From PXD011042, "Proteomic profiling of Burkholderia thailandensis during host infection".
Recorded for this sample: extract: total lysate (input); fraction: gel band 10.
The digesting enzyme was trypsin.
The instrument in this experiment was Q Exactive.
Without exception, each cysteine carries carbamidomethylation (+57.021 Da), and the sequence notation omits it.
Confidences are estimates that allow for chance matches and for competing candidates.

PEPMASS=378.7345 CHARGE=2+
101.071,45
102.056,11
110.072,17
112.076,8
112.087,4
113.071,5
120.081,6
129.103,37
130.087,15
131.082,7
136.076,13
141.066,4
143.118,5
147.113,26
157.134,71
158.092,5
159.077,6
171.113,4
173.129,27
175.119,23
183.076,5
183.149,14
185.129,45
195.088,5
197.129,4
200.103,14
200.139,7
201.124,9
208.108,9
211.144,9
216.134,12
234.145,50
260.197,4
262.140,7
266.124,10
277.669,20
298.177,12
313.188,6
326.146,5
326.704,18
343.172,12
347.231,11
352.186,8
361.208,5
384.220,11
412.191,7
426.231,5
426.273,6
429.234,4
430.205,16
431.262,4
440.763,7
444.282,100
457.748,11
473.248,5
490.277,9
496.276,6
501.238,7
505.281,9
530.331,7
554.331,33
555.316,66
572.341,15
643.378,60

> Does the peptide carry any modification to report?
No modification to report.

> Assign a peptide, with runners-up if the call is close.
LAQPLSK
Probability correct: 0.99

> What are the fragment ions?
mz,ion
147.113,y1
234.145,y2
347.231,y3
444.282,y4
572.341,y5
643.378,y6
185.129,b2
313.188,b3
129.103,y1-H2O
130.087,y1-NH3
216.134,y2-H2O
426.273,y4-H2O
554.331,y5-H2O
555.316,y5-NH3
277.669,y5-H2O 2+
157.134,a2
173.129,int LS-CO
183.149,int PL-CO
200.103,int AQ
201.124,int LS
211.144,int PL
298.177,int PLS
101.071,immonium Q

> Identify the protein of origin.
Glucose-1-phosphate thymidylyltransferase (rfbA, G3LYM7, Burkholderia thailandensis), residues 271 to 277 (other genes whose proteins hold it: 1).

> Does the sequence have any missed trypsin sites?
No missed cleavages.